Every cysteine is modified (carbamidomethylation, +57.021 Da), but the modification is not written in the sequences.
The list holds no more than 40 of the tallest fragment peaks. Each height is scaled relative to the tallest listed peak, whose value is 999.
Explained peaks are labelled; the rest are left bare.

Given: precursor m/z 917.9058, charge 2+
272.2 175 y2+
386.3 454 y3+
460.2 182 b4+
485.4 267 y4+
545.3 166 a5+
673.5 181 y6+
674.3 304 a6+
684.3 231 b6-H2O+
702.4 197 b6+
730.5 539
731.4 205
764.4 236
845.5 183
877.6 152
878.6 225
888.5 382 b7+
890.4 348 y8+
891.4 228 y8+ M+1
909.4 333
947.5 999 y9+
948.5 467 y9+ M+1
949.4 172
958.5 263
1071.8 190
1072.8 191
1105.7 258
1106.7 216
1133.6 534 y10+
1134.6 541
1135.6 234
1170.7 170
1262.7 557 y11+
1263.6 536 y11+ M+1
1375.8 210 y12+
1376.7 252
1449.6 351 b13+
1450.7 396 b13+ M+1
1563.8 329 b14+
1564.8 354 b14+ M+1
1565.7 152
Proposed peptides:
1. SEGWIEWGGCGMVNPR: strong
Modifications: only the fixed ones; Theoretical neutral mass: 1833.7927 Da; Mass error: +2.4 ppm; Intensity explained: 63%; Backbone bonds with an ion: 9 of 15; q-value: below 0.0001; Stretches of unproven order: S1-W4, G9-C10, G11-M12, P15-R16

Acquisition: The analysed material came from Cutibacterium granulosum DSM 20700. Digestion was done with trypsin. The spectra come from Orbitrap Fusion Lumos, and fragmentation was by CID. MS2 resolution: low (0.5 m/z tolerance).